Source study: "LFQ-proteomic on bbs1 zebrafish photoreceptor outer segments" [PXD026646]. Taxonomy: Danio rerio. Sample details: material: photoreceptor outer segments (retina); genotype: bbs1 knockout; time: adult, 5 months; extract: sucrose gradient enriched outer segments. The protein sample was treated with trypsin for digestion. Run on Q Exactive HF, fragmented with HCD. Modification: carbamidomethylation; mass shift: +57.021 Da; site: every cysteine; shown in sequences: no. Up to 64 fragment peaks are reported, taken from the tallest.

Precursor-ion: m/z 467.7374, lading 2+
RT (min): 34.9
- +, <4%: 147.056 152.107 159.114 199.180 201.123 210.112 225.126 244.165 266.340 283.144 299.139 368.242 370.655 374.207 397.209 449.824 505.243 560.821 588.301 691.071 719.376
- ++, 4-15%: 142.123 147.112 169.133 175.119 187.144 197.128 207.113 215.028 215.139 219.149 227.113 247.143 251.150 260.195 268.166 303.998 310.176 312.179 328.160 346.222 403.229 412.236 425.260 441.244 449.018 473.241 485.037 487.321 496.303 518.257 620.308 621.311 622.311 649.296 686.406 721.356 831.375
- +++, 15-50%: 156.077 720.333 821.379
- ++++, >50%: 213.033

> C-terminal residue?
It is arginine (R).

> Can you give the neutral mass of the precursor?
933.460 Da, calculated as (m/z − 1.00728) × 2.

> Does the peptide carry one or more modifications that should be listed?
No modification to report.

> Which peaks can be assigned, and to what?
{"y1 +R": 175.119, "y3 +VE": 403.229, "y4 +D": 518.257, "y5 +M": 649.296, "y6 +A": 720.333, "y7 +T": 821.379, "b2 +LT": 215.139, "b2-H2O": 197.128, "b3-H2O": 268.166, "a2": 187.144}

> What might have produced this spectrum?
LTAMDVER
Estimated confidence: secure

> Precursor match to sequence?
The computed m/z is 467.7368; the error is therefore +1.4 ppm.

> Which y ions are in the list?
y1, y3, y4, y5, y6 and y7.

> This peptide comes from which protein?
Synembryn (si:dkey-94f20.4, A0A8M9PWP6), residues 9 to 16.